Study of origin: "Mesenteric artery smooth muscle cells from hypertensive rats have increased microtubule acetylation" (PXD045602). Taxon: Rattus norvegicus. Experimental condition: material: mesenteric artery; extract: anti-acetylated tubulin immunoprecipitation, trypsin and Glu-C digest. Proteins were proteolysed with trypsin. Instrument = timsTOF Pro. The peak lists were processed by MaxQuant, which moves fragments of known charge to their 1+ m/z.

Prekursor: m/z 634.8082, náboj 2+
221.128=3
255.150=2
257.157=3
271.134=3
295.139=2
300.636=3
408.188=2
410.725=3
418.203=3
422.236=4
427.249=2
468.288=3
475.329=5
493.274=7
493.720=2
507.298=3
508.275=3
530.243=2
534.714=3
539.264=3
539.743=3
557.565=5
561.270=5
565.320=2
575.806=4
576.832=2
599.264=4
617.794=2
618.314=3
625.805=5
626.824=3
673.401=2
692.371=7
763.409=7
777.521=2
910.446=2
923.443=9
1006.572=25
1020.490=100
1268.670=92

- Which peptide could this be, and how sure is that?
  - FTPC[+57.0215]AQAAFQK (confidence 0.99)

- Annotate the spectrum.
  221.128 -> a2 | 422.236 -> y3 | 493.274 -> y4 | 561.270 -> y10²⁺ | 625.805 -> prec-H2O²⁺ | 692.371 -> y6 | 763.409 -> y7 | 923.443 -> y8 | 1020.490 -> y9

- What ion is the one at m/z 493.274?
  The peak at m/z 493.274 comes from y4, that is, the last 4 residues (AFQK), charge 1+.